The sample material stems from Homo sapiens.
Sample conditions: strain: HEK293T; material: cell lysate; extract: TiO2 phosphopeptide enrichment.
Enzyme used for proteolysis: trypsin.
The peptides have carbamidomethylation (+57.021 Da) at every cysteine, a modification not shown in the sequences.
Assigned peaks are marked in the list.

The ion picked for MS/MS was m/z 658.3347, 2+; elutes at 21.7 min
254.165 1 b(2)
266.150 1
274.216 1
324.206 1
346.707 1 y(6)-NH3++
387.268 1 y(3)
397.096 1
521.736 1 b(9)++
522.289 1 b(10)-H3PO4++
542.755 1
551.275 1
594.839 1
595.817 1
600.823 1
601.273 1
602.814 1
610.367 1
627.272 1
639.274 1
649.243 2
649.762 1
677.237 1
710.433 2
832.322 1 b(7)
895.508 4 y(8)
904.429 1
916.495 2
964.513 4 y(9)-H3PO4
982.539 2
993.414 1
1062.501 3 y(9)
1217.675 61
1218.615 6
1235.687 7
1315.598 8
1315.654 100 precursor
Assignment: RPS[Phospho]EGPQPLVR (0.90)
Formula: C53H91N18O19P; Precursor mass error: +7.8 ppm; Matched intensity: 52%; Cleavages seen: 5 of 10; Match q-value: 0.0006; Protein: Calmodulin-regulated spectrin-associated protein 1 (CAMSAP1, Q5T5Y3); Protein positions: 627-637; Organism: Homo sapiens; Precursor neutral mass: 1314.655 Da; Order not shown by the fragments: R1-P2, E4-Q7, V10-R11